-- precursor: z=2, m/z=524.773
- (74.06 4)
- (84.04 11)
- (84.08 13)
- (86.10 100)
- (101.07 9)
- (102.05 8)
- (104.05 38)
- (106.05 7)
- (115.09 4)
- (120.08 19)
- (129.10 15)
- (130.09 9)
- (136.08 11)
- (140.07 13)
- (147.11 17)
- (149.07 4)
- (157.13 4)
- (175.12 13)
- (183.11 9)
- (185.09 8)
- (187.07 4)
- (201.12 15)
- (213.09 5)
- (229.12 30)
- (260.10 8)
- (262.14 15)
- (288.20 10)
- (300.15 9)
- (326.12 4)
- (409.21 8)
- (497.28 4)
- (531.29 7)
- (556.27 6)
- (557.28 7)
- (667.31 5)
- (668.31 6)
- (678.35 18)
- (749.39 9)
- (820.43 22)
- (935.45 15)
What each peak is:
y_1 +R: 175.12
y_2 +L: 288.20
y_4 +NE: 531.29
y_5 +F: 678.35
y_6 +A: 749.39
y_7 +A: 820.43
y_8 +D: 935.45
b_2 +ID: 229.12
b_3 +A: 300.15
a_2: 201.12
internal DA: 187.07
immonium E-H2O: 84.04
immonium L/I: 86.10
immonium E: 102.05
immonium F: 120.08
Top hit: IDAAFNELR, probability 0.99
Chemical formula: C46H73N13O15
Calculated monoisotopic mass: 1047.5349 Da
Matched intensity: 56%
Backbone bonds with an ion: 7 of 8
Measured neutral mass: 1047.531 Da
Order taken from the database: N6-E7

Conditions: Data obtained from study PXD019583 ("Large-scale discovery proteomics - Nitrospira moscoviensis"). Sample species: Nitrospira moscoviensis. Experimental condition: run type: fraction series; strain: M-1; genome: NZ_CP011801.1; material: cells; medium: NOB mineral salts medium with nitrite; setting: membrane bioreactor, steady state; extract: soluble protein fraction, high pH reversed-phase fractionated; fraction: high pH fraction 3. Digestion of the proteins employed trypsin. Instrument = Q Exactive.